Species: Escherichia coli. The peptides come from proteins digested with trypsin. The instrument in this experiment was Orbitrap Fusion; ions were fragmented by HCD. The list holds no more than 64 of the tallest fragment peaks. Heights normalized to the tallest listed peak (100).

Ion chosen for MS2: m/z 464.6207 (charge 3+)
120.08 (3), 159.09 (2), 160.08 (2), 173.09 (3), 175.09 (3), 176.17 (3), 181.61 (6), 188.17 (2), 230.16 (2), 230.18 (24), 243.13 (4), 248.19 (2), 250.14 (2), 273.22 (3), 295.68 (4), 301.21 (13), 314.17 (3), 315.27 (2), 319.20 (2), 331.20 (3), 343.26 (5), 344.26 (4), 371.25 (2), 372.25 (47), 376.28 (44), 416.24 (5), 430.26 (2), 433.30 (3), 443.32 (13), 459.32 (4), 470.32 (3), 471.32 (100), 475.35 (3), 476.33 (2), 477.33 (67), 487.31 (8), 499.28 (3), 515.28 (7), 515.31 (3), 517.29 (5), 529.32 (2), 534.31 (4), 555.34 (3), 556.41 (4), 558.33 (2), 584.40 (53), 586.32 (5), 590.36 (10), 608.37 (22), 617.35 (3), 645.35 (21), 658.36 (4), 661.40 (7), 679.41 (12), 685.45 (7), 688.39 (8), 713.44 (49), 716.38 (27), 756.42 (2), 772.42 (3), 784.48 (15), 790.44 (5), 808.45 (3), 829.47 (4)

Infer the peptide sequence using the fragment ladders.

Charge 3+ and m/z 464.6207 put the neutral mass of the precursor at 1390.840 Da.

With water plus a proton (19.018) as the starting point, the y ladder from the C-terminus reads:
y1 376.28: +357.26 = K(+229.16)
y2 477.33: +101.05 = T
y3 608.37: +131.04 = M
y4 679.41: +71.04 = A
y5 808.45: +129.04 = E
Delta mass, final y ion to intact peptide (MH+): 583.40 = a gap, left open

Reading from the N-terminal end, the b series starts at a proton (1.007):
b1 301.21: +300.20 = A with the terminal +229.16
b2 372.25: +71.04 = A
b3 471.32: +99.07 = V
b4 584.40: +113.08 = L/I
b5 713.44: +129.04 = E
b6 784.48: +71.04 = A
Last b -> MH+ - H2O (whole peptide): 589.36 = a gap, left open

The matched peptide is [TMT6plex]-AAVIEAMTK[TMT6plex], calculated mass 1390.826 Da. The mass differences alone cannot distinguish L from I.

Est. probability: 0.99
Fragment annotation: 471.32 b3+, 477.33 y2+, 584.40 b4+, 713.44 b5+, 372.25 b2+, 376.28 y1+, 608.37 y3+, 784.48 b6+, 443.32 a3+, 301.21 b1+, 679.41 y4+, 590.36 y3-H2O+, 685.45 a5+, 661.40 y4-H2O+, 790.44 y5-H2O+, 459.32 y2-H2O+, 344.26 a2+, 295.68 y3-H2O++, 556.41 a4+, 331.20 y4-H2O++, 314.17 internal-IEA, 808.45 y5+, 273.22 a1+, 230.16 y2-H2O++